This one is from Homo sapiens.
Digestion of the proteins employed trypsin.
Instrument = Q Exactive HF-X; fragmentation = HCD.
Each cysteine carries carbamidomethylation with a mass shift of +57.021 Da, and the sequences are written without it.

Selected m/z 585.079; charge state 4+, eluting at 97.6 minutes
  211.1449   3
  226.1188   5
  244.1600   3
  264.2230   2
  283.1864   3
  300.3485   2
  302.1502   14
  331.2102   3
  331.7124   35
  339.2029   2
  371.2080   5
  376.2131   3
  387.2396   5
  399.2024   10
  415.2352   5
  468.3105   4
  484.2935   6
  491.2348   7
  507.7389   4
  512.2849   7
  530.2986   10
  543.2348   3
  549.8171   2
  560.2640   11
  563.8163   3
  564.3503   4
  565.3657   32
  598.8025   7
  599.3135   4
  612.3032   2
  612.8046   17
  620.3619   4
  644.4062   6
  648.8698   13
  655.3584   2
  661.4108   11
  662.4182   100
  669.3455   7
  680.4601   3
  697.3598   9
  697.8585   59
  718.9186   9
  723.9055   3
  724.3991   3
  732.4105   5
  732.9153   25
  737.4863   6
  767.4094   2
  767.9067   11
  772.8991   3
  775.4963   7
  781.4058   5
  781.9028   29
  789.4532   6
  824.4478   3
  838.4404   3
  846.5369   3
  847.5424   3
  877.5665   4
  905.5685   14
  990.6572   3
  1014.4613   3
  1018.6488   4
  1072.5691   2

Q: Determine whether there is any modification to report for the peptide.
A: Yes, it is modified: a SILAC label on K1, phosphorylation on S5, a heavy SILAC label on R8 and a SILAC label on K21.

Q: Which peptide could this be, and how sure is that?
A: K[+4.0251]QDDS[+79.9663]PPR[+6.0201]PIIGPALPPGFIK[+4.0251] - very high, 99%

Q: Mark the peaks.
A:
m/z 264.2230: y2
m/z 468.3105: y4
m/z 565.3657: y5
m/z 283.1864: y5²⁺
m/z 662.4182: y6
m/z 331.7124: y6²⁺
m/z 775.4963: y7
m/z 846.5369: y8
m/z 376.2131: b3
m/z 491.2348: b4
m/z 1014.4613: b8
m/z 507.7389: b8²⁺
m/z 612.8046: b10²⁺
m/z 669.3455: b11²⁺
m/z 697.8585: b12²⁺
m/z 781.9028: b14²⁺
m/z 838.4404: b15²⁺
m/z 244.1600: b2-NH3
m/z 560.2640: b5-H3PO4
m/z 563.8163: b10-H3PO4²⁺
m/z 620.3619: b11-H3PO4²⁺
m/z 648.8698: b12-H3PO4²⁺
m/z 732.9153: b14-H3PO4²⁺
m/z 772.8991: b14-H2O²⁺
m/z 789.4532: b15-H3PO4²⁺
m/z 211.1449: int(PI)
m/z 226.1188: int(GPA)
m/z 302.1502: int(PGF)
m/z 339.2029: int(IGPA)
m/z 399.2024: int(PPGF)
m/z 415.2352: int(PGFI)
m/z 512.2849: int(PPGFI)
m/z 680.4601: int(PPR[+6.0201]PII)
m/z 847.5424: y8 isotope